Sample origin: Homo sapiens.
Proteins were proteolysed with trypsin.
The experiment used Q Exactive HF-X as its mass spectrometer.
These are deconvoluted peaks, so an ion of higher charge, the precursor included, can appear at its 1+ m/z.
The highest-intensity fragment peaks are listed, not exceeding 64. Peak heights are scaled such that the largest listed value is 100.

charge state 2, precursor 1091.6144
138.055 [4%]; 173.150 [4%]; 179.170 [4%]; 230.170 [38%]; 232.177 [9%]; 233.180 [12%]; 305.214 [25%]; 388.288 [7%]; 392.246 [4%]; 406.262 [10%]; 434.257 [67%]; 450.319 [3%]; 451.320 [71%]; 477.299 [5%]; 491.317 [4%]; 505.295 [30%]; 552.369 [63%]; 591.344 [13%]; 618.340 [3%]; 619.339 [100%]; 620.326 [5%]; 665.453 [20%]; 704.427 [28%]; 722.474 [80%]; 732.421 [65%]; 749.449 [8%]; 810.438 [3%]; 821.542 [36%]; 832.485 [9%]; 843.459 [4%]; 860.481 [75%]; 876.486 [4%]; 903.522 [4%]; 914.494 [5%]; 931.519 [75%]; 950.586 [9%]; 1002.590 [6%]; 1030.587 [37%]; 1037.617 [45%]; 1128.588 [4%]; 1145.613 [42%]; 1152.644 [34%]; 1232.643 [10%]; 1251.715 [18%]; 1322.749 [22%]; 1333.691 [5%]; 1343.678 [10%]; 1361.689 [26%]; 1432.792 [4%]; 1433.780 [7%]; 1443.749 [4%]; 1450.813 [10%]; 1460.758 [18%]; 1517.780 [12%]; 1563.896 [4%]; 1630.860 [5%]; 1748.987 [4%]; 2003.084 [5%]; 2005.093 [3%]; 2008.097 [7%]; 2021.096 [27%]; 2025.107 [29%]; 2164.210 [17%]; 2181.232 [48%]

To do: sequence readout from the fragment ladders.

At charge 2+, a precursor m/z of 1091.6144 gives a neutral mass of 2181.214 Da.

The y series is read from the C-terminus and starts from water plus a proton (19.018):
y1 451.320: +432.302 = K(+304.21)
y2 552.369: +101.049 = T
y3 665.453: +113.084 = L/I
y4 722.474: +57.021 = G
y5 821.542: +99.068 = V
y6 950.586: +129.044 = E
y7 1037.617: +87.031 = S
y8 1152.644: +115.027 = D
y9 1251.715: +99.071 = V
y10 1322.749: +71.034 = A
y11 1450.813: +128.064 = Q
y12 1563.896: +113.083 = L/I
y14 1748.987: +185.091 = a gap consistent with A + N, or G + Q
Going from the last y ion to the whole peptide (MH+): 433.23 = E with the terminal +304.21

Start at 1.007 (a proton) and follow the b series from the N-terminus:
b1 434.257: +433.250 = E with the terminal +304.21
b2 505.295: +71.038 = A
b3 619.339: +114.044 = N
b4 732.421: +113.082 = L/I
b5 860.481: +128.060 = Q
b6 931.519: +71.038 = A
b7 1030.587: +99.068 = V
b8 1145.613: +115.026 = D
b9 1232.643: +87.030 = S
b10 1361.689: +129.046 = E
b11 1460.758: +99.069 = V
b12 1517.780: +57.022 = G
b13 1630.860: +113.080 = L/I
Gap from the last b ion to MH+ - H2O: 533.35 = a gap consistent with K(+304.21) + T

The peptide assignment is (tmtpro)-EANIQAVDSEVGLTK(tmtpro), for which the calculated mass is 2181.214 Da. The mass differences alone cannot distinguish L from I.

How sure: 99%
Peak identities:
mz,ion
305.214,intact tag
406.262,a1
434.257,b1
451.320,y1
477.299,a2
505.295,b2
552.369,y2
591.344,a3
619.339,b3
665.453,y3
704.427,a4
722.474,y4
732.421,b4
821.542,y5
832.485,a5
843.459,b5-NH3
860.481,b5
903.522,a6
914.494,b6-NH3
931.519,b6
950.586,y6
1002.590,a7
1030.587,b7
1037.617,y7
1128.588,b8-NH3
1145.613,b8
1152.644,y8
1232.643,b9
1251.715,y9
1322.749,y10
1333.691,a10
1343.678,b10-H2O
1361.689,b10
1432.792,y11-H2O
1433.780,y11-NH3
1450.813,y11
1460.758,b11
1517.780,b12
1563.896,y12
1630.860,b13
1748.987,y14